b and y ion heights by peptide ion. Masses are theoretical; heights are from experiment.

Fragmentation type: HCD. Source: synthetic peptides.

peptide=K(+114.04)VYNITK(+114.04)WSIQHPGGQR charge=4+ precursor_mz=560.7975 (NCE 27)
mz 175.1190, abundance 3, assignment y1
mz 257.6403, abundance 29, assignment y5^2+
mz 326.1697, abundance 6, assignment y6^2+
mz 342.2136, abundance 7, assignment b2
mz 360.1990, abundance 1, assignment y3
mz 389.2002, abundance 2, assignment y10^3+
mz 390.1990, abundance 4, assignment y7^2+
mz 417.2205, abundance 10, assignment y4
mz 446.7410, abundance 11, assignment y8^2+
mz 450.2385, abundance 2, assignment b9^3+
mz 469.9128, abundance 14, assignment y11^3+
mz 490.2570, abundance 50, assignment y9^2+
mz 503.5954, abundance 16, assignment y12^3+
mz 505.2769, abundance 5, assignment b3
mz 514.2732, abundance 53, assignment y5
mz 538.2984, abundance 7, assignment b7^2+
mz 541.2901, abundance 8, assignment y13^3+
mz 576.3057, abundance 2, assignment b12^3+
mz 579.3044, abundance 5, assignment y14^3+
mz 583.2967, abundance 100, assignment y10^2+
mz 619.3198, abundance 21, assignment b4
mz 631.3380, abundance 3, assignment b8^2+
mz 633.6589, abundance 17, assignment y15^3+
mz 651.3322, abundance 13, assignment y6
mz 704.3657, abundance 38, assignment y11^2+
mz 731.3961, abundance 2, assignment b10^2+
mz 732.4039, abundance 23, assignment b5
mz 754.8895, abundance 28, assignment y12^2+
mz 779.3907, abundance 7, assignment y7
mz 795.4254, abundance 2, assignment b11^2+
mz 811.4315, abundance 5, assignment y13^2+
mz 833.4516, abundance 10, assignment b6
mz 863.9548, abundance 3, assignment b12^2+
mz 868.4530, abundance 2, assignment y14^2+
mz 892.4748, abundance 3, assignment y8
mz 979.5068, abundance 4, assignment y9
mz 1165.5861, abundance 2, assignment y10

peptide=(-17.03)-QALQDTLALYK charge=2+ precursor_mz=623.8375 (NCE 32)
mz 147.1128, abundance 51, assignment y1
mz 183.0764, abundance 5, assignment b2
mz 296.1605, abundance 38, assignment b3
mz 310.1761, abundance 68, assignment y2
mz 423.2602, abundance 36, assignment y3
mz 424.2191, abundance 10, assignment b4
mz 476.2609, abundance 7, assignment y8^2+
mz 494.2973, abundance 52, assignment y4
mz 539.2460, abundance 4, assignment b5
mz 607.3813, abundance 19, assignment y5
mz 640.2937, abundance 17, assignment b6
mz 708.4291, abundance 32, assignment y6
mz 823.4560, abundance 100, assignment y7
mz 951.5146, abundance 32, assignment y8

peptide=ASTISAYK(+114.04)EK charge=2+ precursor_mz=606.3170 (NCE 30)
mz 147.1128, abundance 6, assignment y1
mz 159.0764, abundance 5, assignment b2
mz 260.1241, abundance 6, assignment b3
mz 276.1554, abundance 3, assignment y2
mz 373.2082, abundance 2, assignment b4
mz 460.2402, abundance 3, assignment b5
mz 476.7585, abundance 2, assignment y7^2+
mz 527.2824, abundance 1, assignment y8^2+
mz 570.7984, abundance 1, assignment y9^2+
mz 681.3566, abundance 19, assignment y4
mz 752.3937, abundance 26, assignment y5
mz 839.4258, abundance 100, assignment y6
mz 952.5098, abundance 21, assignment y7
mz 1053.5575, abundance 8, assignment y8
mz 1140.5895, abundance 1, assignment y9

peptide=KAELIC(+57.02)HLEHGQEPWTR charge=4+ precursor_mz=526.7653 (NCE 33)
mz 175.1190, abundance 18, assignment y1
mz 200.1394, abundance 3, assignment b2
mz 276.1666, abundance 12, assignment y2
mz 280.1530, abundance 37, assignment y4^2+
mz 329.1819, abundance 3, assignment b3
mz 411.2133, abundance 3, assignment b10^3+
mz 418.2072, abundance 3, assignment y10^3+
mz 426.7234, abundance 4, assignment b7^2+
mz 430.2204, abundance 13, assignment b11^3+
mz 442.2660, abundance 8, assignment b4
mz 462.2459, abundance 24, assignment y3
mz 472.9066, abundance 11, assignment b12^3+
mz 505.7438, abundance 9, assignment y8^2+
mz 515.9208, abundance 10, assignment b13^3+
mz 517.2370, abundance 5, assignment y12^3+
mz 547.7868, abundance 4, assignment b9^2+
mz 554.9317, abundance 2, assignment y13^3+
mz 555.3501, abundance 7, assignment b5
mz 559.2987, abundance 100, assignment y4
mz 592.6264, abundance 5, assignment y14^3+
mz 610.2982, abundance 1, assignment b15^3+
mz 616.3162, abundance 5, assignment b10^2+
mz 626.8071, abundance 8, assignment y10^2+
mz 635.6406, abundance 4, assignment y15^3+
mz 644.8270, abundance 14, assignment b11^2+
mz 659.3196, abundance 11, assignment y16^3+
mz 688.3413, abundance 17, assignment y5
mz 695.3365, abundance 16, assignment y11^2+
mz 708.8563, abundance 6, assignment b12^2+
mz 715.3807, abundance 4, assignment b6
mz 773.3776, abundance 5, assignment b13^2+
mz 775.3519, abundance 13, assignment y12^2+
mz 816.3999, abundance 3, assignment y6
mz 831.8939, abundance 6, assignment y13^2+
mz 852.4396, abundance 1, assignment b7
mz 873.4213, abundance 8, assignment y7
mz 888.4359, abundance 6, assignment y14^2+
mz 1010.4802, abundance 3, assignment y8
mz 1094.5663, abundance 2, assignment b9
mz 1139.5228, abundance 2, assignment y9

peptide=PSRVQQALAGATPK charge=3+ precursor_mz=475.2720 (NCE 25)
mz 147.1128, abundance 2, assignment y1
mz 244.1656, abundance 32, assignment y2
mz 272.6581, abundance 5, assignment y6^2+
mz 284.6637, abundance 12, assignment b5^2+
mz 329.2001, abundance 10, assignment y7^2+
mz 341.1932, abundance 2, assignment b3
mz 345.2133, abundance 5, assignment y3
mz 348.6930, abundance 50, assignment b6^2+
mz 384.2116, abundance 98, assignment b7^2+
mz 440.2616, abundance 2, assignment b4
mz 440.7536, abundance 27, assignment b8^2+
mz 473.2718, abundance 48, assignment y5
mz 476.2722, abundance 12, assignment b9^2+
mz 504.7829, abundance 5, assignment b10^2+
mz 544.3090, abundance 100, assignment y6
mz 568.3202, abundance 15, assignment b5
mz 590.8253, abundance 5, assignment b12^2+
mz 620.3621, abundance 5, assignment y12^2+
mz 657.3930, abundance 52, assignment y7
mz 663.8781, abundance 38, assignment y13^2+
mz 696.3787, abundance 12, assignment b6
mz 728.4301, abundance 22, assignment y8
mz 767.4158, abundance 40, assignment b7
mz 856.4887, abundance 5, assignment y9
mz 880.4999, abundance 8, assignment b8

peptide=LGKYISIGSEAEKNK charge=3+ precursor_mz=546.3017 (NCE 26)
mz 147.1128, abundance 13, assignment y1
mz 171.1128, abundance 10, assignment b2
mz 195.1290, abundance 2, assignment y3^2+
mz 261.1557, abundance 12, assignment y2
mz 295.1689, abundance 13, assignment y5^2+
mz 299.2078, abundance 19, assignment b3
mz 331.6972, abundance 5, assignment b6^2+
mz 359.6901, abundance 9, assignment y6^2+
mz 388.2393, abundance 2, assignment b7^2+
mz 389.2507, abundance 16, assignment y3
mz 403.2061, abundance 33, assignment y7^2+
mz 416.7500, abundance 4, assignment b8^2+
mz 431.7169, abundance 72, assignment y8^2+
mz 460.2660, abundance 5, assignment b9^2+
mz 462.2711, abundance 27, assignment b4
mz 488.2589, abundance 17, assignment y9^2+
mz 518.2933, abundance 22, assignment y4
mz 524.7873, abundance 9, assignment b10^2+
mz 531.7749, abundance 45, assignment y10^2+
mz 560.3058, abundance 5, assignment b11^2+
mz 575.3552, abundance 22, assignment b5
mz 588.3170, abundance 46, assignment y11^2+
mz 589.3304, abundance 56, assignment y5
mz 624.8271, abundance 3, assignment b12^2+
mz 662.3872, abundance 48, assignment b6
mz 669.8486, abundance 100, assignment y12^2+
mz 688.8746, abundance 3, assignment b13^2+
mz 718.3730, abundance 22, assignment y6
mz 733.8961, abundance 23, assignment y13^2+
mz 745.8961, abundance 9, assignment b14^2+
mz 762.4069, abundance 79, assignment y14^2+
mz 775.4713, abundance 17, assignment b7
mz 805.4050, abundance 23, assignment y7
mz 832.4927, abundance 11, assignment b8
mz 862.4265, abundance 60, assignment y8
mz 919.5247, abundance 6, assignment b9
mz 975.5106, abundance 5, assignment y9
mz 1048.5674, abundance 3, assignment b10
mz 1062.5426, abundance 10, assignment y10
mz 1248.6471, abundance 2, assignment b12

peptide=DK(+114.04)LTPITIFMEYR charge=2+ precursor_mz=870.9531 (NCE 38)
mz 175.1190, abundance 8, assignment y1
mz 338.1823, abundance 14, assignment y2
mz 358.1721, abundance 10, assignment b2
mz 471.2562, abundance 13, assignment b3
mz 572.3038, abundance 6, assignment b4
mz 598.2654, abundance 4, assignment y4
mz 745.3338, abundance 12, assignment y5
mz 858.4178, abundance 7, assignment y6
mz 959.4655, abundance 14, assignment y7
mz 1072.5496, abundance 5, assignment y8
mz 1169.6023, abundance 100, assignment y9
mz 1270.6500, abundance 29, assignment y10
mz 1383.7341, abundance 23, assignment y11

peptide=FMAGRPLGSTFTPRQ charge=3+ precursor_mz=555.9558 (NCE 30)
mz 147.0764, abundance 4, assignment y1
mz 279.1162, abundance 6, assignment b2
mz 400.2303, abundance 5, assignment y3
mz 501.2780, abundance 5, assignment y4
mz 630.3464, abundance 4, assignment y11^2+
mz 648.3464, abundance 4, assignment y5
mz 658.8571, abundance 11, assignment y12^2+
mz 694.3757, abundance 100, assignment y13^2+
mz 749.3940, abundance 1, assignment y6
mz 759.8959, abundance 24, assignment y14^2+
mz 760.3956, abundance 19, assignment b14^2+
mz 1103.5844, abundance 2, assignment y10

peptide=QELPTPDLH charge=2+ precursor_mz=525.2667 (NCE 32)
mz 156.0768, abundance 63, assignment y1
mz 258.1085, abundance 52, assignment b2
mz 269.1608, abundance 41, assignment y2
mz 340.1741, abundance 30, assignment y6^2+
mz 371.1925, abundance 24, assignment b3
mz 384.1878, abundance 6, assignment y3
mz 481.2405, abundance 100, assignment y4
mz 582.2882, abundance 17, assignment y5
mz 679.3409, abundance 66, assignment y6
mz 792.4250, abundance 23, assignment y7
mz 894.4567, abundance 5, assignment b8

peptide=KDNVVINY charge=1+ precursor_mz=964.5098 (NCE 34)
mz 244.1292, abundance 40, assignment b2
mz 296.1241, abundance 8, assignment y2
mz 358.1721, abundance 23, assignment b3
mz 457.2405, abundance 77, assignment b4
mz 556.3090, abundance 100, assignment b5
mz 669.3930, abundance 77, assignment b6
mz 783.4359, abundance 14, assignment b7